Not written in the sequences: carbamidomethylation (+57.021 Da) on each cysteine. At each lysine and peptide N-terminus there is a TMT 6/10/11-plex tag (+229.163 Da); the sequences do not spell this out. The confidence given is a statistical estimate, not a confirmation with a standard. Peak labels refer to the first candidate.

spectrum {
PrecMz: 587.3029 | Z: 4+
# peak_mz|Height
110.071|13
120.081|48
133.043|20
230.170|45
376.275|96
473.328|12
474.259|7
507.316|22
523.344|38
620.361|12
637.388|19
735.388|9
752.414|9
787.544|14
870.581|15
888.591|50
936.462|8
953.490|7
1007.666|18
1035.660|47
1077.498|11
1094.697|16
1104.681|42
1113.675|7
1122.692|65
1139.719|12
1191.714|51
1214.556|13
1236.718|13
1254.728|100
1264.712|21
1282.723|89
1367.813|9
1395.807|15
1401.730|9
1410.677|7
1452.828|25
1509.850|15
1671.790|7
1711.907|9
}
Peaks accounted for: 376.275 = y1 +K, 507.316 = y2 +M, 1077.498 = b7, 1214.556 = b8 +H, 1410.677 = b10 +PV, 1671.790 = b12 +FN, 110.071 = imm(H), 120.081 = imm(F), 230.170 = tag ion
Sequences that fit:
1. EMETLEDHPVFNPAMK (strong, 90%)
Calculated monoisotopic mass: 2345.1801 Da | Precursor mass error: +1.0 ppm | Matched intensity: 25% | Bonds covered: 6 of 15 | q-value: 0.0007 | From protein: ATP-dependent RNA helicase DHX29 (DHX29, Q7Z478) | Residues: 303-318 | Precursor neutral mass: 2345.182 Da

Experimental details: The analysed material came from Homo sapiens. Experimental condition: material: esophageal biopsy; multiplexed: Barrett's esophagus, paired adjacent normal and non-Barrett's control biopsies. Digestion: trypsin. For these measurements the instrument was Q Exactive HF-X. These are deconvoluted peaks, so an ion of higher charge, the precursor included, can appear at its 1+ m/z.